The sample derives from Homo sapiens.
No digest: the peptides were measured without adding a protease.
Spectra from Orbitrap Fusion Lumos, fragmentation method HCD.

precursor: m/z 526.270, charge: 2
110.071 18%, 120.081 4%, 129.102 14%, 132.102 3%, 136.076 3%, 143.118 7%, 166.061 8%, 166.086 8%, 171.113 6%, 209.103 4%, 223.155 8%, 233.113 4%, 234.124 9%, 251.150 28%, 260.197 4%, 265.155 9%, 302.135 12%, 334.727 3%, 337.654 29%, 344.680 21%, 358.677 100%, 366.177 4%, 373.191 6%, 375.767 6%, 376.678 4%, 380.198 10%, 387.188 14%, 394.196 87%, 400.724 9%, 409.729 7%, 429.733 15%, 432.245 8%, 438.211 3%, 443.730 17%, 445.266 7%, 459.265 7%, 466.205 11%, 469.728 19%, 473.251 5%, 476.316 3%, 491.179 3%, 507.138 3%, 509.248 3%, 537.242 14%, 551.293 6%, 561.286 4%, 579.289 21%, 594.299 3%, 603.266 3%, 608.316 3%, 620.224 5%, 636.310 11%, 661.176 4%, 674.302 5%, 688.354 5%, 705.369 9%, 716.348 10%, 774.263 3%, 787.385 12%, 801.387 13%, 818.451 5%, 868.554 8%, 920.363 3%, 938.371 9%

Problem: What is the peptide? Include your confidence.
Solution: LHDNVHAVF
Est. probability: 99%
Lower-ranked matches: none

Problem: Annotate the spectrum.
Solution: [(110.071, "imm(H)"), (120.081, "imm(F)"), (143.118, "internal AV-CO"), (166.086, "y1+"), (171.113, "internal AV"), (209.103, "internal HA"), (223.155, "a2+"), (251.150, "b2+"), (265.155, "y2+"), (358.677, "b6++"), (366.177, "b3+"), (394.196, "b7++"), (443.730, "b8++"), (466.205, "internal HDNV"), (469.728, "y8++"), (473.251, "y4+"), (551.293, "a5+"), (579.289, "b5+"), (688.354, "a6+"), (716.348, "b6+"), (787.385, "b7+"), (801.387, "y7+")]

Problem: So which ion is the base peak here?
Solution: The ion b6++ accounts for m/z 358.677: the first 6 residues (LHDNVH), charge 2+.